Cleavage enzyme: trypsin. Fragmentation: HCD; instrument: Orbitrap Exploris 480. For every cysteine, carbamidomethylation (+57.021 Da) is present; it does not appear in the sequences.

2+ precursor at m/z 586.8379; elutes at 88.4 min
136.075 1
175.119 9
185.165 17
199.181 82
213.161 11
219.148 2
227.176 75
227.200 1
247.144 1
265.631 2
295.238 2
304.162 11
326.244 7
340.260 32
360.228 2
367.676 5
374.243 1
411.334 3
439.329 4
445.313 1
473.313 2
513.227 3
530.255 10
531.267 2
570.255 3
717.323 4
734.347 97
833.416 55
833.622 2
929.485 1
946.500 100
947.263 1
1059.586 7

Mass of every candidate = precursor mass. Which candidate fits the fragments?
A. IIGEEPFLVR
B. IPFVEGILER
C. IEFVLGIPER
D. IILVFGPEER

Candidate D: IILVFGPEER.

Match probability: 99%
Annotation: y8+ = 946.500; y6+ = 734.347; a2+ = 199.181; b2+ = 227.176; y7+ = 833.416; b3+ = 340.260; LV-CO internal = 185.165; LV internal = 213.161; y2+ = 304.162; y4+ = 530.255; y1+ = 175.119; y9+ = 1059.586; ILV internal = 326.244; y6++ = 367.676; y6-NH3+ = 717.323; b4+ = 439.329; y5-NH3+ = 570.255; a4+ = 411.334; y4-NH3+ = 513.227; LVF internal = 360.228; ILVF internal = 473.313; VF-CO internal = 219.148; VF internal = 247.144